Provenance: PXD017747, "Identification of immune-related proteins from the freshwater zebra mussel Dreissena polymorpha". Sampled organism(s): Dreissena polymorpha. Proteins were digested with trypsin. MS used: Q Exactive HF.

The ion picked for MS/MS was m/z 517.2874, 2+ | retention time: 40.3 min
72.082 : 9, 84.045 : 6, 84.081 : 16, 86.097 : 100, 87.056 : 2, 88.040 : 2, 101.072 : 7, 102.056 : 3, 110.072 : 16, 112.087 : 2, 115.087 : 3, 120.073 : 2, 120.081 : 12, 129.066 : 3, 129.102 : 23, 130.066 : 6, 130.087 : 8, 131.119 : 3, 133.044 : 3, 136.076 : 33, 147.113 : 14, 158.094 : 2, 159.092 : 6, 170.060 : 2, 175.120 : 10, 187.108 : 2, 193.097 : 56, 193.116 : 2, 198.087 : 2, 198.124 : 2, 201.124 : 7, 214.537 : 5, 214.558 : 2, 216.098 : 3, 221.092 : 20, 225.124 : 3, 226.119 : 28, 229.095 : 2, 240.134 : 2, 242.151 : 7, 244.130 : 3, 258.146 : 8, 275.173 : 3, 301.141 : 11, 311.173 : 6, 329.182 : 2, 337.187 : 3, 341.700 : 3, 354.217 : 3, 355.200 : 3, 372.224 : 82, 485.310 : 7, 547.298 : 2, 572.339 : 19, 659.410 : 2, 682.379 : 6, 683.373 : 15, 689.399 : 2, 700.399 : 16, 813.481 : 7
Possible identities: {"GYIQSLPQK": "99%"}
PTMs: none | Precursor error: -0.1 ppm | Bond coverage: 7 of 8 | Protein match: Mitogen-activated protein kinase (DPMN_007746, A0A9D4MWR7) | Position in protein: 261-269 | Observed mass: 1032.560 Da | Residues the ladder does not order: G1-Y2
What each peak is: 147.11 (y1); 275.17 (y2); 372.22 (y3); 485.31 (y4); 572.34 (y5); 700.40 (y6); 813.48 (y7); 221.09 (b2); 129.10 (y1-18); 130.09 (y1-17); 258.15 (y2-17); 355.20 (y3-17); 683.37 (y6-17); 341.70 (y6-18^2); 193.10 (a2); 198.09 (QS-18 internal); 198.12 (PQ-28 internal); 201.12 (SL internal); 216.10 (QS internal); 226.12 (PQ internal); 242.15 (IQ internal); 311.17 (IQS-18 internal); 329.18 (IQS internal); 84.05 (imm. Q-17); 84.08 (imm. K-17); 86.10 (imm. L/I); 101.07 (imm. Q); 136.08 (imm. Y)